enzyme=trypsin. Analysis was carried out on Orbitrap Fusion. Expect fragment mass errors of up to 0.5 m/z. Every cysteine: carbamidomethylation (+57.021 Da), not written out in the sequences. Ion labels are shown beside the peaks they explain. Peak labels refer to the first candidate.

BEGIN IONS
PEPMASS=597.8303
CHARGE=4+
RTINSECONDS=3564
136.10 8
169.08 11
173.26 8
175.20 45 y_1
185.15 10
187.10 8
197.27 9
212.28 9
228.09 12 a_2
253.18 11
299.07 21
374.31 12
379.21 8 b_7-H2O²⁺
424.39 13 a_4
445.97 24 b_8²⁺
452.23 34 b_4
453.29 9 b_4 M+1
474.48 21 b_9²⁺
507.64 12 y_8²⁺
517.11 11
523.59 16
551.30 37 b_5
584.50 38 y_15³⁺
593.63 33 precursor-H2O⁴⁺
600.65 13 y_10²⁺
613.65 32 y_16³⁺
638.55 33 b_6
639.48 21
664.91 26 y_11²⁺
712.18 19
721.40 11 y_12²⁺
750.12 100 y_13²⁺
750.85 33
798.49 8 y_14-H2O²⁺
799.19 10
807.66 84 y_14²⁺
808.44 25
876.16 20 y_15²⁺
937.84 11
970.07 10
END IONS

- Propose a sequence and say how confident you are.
  RVPVVSHDGLEADRVELILDR
Posterior probability: 0.99